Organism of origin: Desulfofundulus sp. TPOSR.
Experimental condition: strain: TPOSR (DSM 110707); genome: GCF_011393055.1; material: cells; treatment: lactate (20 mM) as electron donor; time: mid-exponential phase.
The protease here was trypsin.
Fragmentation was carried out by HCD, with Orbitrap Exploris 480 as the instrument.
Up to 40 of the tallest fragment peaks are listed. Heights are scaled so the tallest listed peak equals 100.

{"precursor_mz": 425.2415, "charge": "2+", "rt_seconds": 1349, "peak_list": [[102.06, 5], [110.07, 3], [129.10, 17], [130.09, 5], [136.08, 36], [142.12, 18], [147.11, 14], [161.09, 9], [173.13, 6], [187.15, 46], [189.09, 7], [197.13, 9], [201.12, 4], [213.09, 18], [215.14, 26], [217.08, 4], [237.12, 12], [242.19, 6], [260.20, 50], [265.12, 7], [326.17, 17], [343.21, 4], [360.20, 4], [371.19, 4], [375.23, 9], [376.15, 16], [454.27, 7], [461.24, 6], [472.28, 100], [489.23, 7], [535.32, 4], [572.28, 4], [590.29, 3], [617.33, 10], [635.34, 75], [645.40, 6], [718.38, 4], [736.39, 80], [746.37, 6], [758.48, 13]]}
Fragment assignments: y1 = 147.11; y2 = 260.20; y3 = 375.23; y4 = 472.28; y5 = 635.34; y6 = 736.39; b2 = 215.14; b5 = 590.29; y1-H2O = 129.10; y1-NH3 = 130.09; y2-H2O = 242.19; y4-H2O = 454.27; y5-H2O = 617.33; y6-H2O = 718.38; b2-H2O = 197.13; b3-H2O = 360.20; b5-H2O = 572.28; a2 = 187.15; PD internal = 213.09; TY-CO internal = 237.12; TY internal = 265.12; PDL internal = 326.17; YPD internal = 376.15; immonium Y = 136.08
Peptide matches:
1. ITYPDLK - very strong, 99%
Formula: C40H64N8O12; Calculated mass: 848.4644 Da; Bonds covered: 6 of 6; Source protein: Glyoxylase, beta-lactamase superfamily II (SAMN02745219_03428, A0A1M6MG75); Order taken from the database: none